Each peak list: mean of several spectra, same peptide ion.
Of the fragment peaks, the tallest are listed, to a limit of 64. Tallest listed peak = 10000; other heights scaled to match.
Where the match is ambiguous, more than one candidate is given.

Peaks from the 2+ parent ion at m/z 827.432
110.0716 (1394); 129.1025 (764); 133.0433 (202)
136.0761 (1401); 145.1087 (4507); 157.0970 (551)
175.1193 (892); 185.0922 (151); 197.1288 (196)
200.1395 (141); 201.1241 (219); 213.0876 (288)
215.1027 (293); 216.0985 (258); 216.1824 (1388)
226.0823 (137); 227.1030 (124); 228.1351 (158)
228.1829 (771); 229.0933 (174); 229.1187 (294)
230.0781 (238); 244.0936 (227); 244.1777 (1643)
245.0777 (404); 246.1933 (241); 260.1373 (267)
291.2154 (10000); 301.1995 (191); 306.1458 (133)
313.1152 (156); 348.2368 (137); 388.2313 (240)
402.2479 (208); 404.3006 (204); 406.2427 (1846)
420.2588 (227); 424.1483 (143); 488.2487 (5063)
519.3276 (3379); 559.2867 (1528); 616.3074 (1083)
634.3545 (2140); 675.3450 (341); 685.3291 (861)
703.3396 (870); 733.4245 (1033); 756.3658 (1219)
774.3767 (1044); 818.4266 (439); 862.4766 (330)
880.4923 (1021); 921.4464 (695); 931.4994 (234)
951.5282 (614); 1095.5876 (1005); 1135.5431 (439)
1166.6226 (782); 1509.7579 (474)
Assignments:
| m/z | ion |
|---|---|
| 291.2154 | y(1) +K(+144.10) |
| 406.2427 | y(2) +D |
| 519.3276 | y(3) +L |
| 634.3545 | y(4) +D |
| 733.4245 | y(5) +V |
| 880.4923 | y(6) +F |
| 951.5282 | y(7) +A |
| 1095.5876 | y(9) +GS |
| 1166.6226 | y(10) +A |
| 244.1777 | b(1) +(+144.10)-V |
| 488.2487 | b(3) +ED |
| 559.2867 | b(4) +A |
| 616.3074 | b(5) +G |
| 703.3396 | b(6) +S |
| 774.3767 | b(7) +A |
| 921.4464 | b(8) +F |
| 1135.5431 | b(10) +VD |
| 388.2313 | y(2)-H2O |
| 862.4766 | y(6)-H2O |
| 685.3291 | b(6)-H2O |
| 756.3658 | b(7)-H2O |
| 216.1824 | a(1) |
| 675.3450 | a(6) |
| 818.4266 | precursor-H2O^2+ |
| 201.1241 | int. DL-CO |
| 215.1027 | int. VD |
| 216.0985 | int. AGS |
| 229.1187 | int. DL |
| 244.0936 | int. DAG |
| 245.0777 | int. ED |
| 306.1458 | int. SAF |
| 145.1087 | cleaved tag |
Assignment: (+144.10)-VEDAGSAFVDLDK(+144.10)
Match confidence: 99%
PTMs: an iTRAQ 4-plex tag on the N-terminus and an iTRAQ 4-plex tag on K13; Matched intensity: 82%; Backbone bonds with an ion: 11 of 12; Order not shown by the fragments: E2-D3

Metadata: Sample: Plasmodium falciparum. Which fragmentation method? HCD.